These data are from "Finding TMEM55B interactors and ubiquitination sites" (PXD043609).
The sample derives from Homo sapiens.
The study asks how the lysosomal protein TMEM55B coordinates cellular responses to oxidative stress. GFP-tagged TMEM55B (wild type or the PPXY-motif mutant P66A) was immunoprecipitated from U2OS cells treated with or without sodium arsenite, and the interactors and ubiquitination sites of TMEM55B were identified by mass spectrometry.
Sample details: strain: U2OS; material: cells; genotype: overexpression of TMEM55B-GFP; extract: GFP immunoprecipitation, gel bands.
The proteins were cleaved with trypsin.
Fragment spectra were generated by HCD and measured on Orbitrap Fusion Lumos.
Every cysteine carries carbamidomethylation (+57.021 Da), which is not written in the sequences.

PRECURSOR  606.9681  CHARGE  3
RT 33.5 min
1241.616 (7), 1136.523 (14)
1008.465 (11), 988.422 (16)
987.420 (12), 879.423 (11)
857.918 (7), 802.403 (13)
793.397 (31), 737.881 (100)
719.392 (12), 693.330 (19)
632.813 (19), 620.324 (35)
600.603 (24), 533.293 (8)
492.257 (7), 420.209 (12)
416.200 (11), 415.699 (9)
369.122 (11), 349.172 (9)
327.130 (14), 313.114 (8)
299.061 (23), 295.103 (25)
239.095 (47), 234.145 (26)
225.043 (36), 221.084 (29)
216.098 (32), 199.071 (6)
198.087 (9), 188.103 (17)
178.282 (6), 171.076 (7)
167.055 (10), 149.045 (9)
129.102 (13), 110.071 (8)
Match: NTEPLKQECVSLADSK
Match confidence: confident, 99%
Modified residues: only the fixed ones
Formula: C75H127N21O29S
Matched intensity: 55%
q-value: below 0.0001
Protein match: E3 ubiquitin-protein ligase DTX3L (DTX3L, Q8TDB6)
Species: Homo sapiens
Peak identities:
  129.102 y(1)-H2O
  188.103 a(2)
  198.087 b(2)-H2O
  199.071 b(2)-NH3
  216.098 b(2)
  234.145 y(2)
  327.130 b(3)-H2O
  349.172 y(3)
  420.209 y(4)
  492.257 y(13)+++
  533.293 y(5)
  620.324 y(6)
  632.813 y(11)++
  719.392 y(7)
  737.881 y(13)++
  793.397 y(14)-H2O++
  802.403 y(14)++
  879.423 y(8)
  1008.465 y(9)
  1136.523 y(10)